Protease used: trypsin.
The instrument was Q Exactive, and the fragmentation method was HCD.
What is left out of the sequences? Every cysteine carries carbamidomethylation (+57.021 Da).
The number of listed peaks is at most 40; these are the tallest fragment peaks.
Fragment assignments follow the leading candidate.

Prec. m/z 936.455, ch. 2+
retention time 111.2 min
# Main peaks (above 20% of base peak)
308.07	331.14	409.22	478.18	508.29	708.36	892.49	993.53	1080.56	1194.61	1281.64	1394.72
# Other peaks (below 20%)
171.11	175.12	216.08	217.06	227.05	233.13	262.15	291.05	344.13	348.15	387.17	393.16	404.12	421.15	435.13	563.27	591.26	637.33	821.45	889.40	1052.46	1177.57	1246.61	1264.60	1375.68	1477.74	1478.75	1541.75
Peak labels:
- y1 +R, 175.12
- y2 +S, 262.15
- y3 +F, 409.22
- y4 +V, 508.29
- y5 +E, 637.33
- y6 +A, 708.36
- y7 +I, 821.45
- y8 +A, 892.49
- y9 +T, 993.53
- y10 +S, 1080.56
- y11 +N, 1194.61
- y12 +S, 1281.64
- y13 +I, 1394.72
- y14 +M(+15.99), 1541.75
- b2 +AV, 171.11
- b3 +C, 331.14
- b4 +M(+15.99), 478.18
- b5 +I, 591.26
- y11-NH3, 1177.57
- y12-NH3, 1264.60
- a5, 563.27
- int. CM(+15.99), 308.07
- int. M(+15.99)IS, 348.15
- int. CM(+15.99)I, 421.15
Interpretation: AVCM(+15.99)ISNSTAIAEVFSR
Chance of being right: 99%
Modified residues: oxidation on M4
Chemical formula: C78H130N22O27S2
Monoisotopic mass: 1870.8917 Da
Explained intensity: 81%
Cleavages seen: 15 of 16
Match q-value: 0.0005
Neutral mass: 1870.895 Da
Residues whose order the peaks leave open: A1-V2